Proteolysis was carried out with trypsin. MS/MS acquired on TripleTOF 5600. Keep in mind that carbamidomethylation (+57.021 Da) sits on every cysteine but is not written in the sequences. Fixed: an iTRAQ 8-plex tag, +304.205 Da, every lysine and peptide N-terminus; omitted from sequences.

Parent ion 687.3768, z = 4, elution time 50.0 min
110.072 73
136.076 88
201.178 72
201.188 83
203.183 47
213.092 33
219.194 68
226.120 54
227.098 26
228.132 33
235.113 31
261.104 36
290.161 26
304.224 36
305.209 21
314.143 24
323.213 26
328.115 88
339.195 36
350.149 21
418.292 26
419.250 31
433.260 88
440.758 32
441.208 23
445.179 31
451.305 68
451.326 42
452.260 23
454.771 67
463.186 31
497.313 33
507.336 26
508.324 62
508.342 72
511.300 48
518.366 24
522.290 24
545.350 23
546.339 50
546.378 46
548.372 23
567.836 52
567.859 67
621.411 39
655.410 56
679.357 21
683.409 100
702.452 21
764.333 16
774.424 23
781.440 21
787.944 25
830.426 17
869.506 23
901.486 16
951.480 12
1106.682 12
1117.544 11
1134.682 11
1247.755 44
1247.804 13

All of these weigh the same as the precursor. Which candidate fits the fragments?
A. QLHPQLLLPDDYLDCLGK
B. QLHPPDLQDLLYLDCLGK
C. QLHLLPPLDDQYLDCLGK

QLHPQLLLPDDYLDCLGK, listed as A.

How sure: high, 99%
Marked peaks:
110.07	Imm-H
136.08	Imm-Y
305.21	cleaved tag
433.26	b1
451.33	y1
454.77	b5^2+
508.34	y2
511.30	b6^2+
518.37	a2
567.86	b7^2+
621.41	y3
655.41	a3
683.41	b3
781.44	y4
787.94	b11^2+
1134.68	b7
1247.76	b8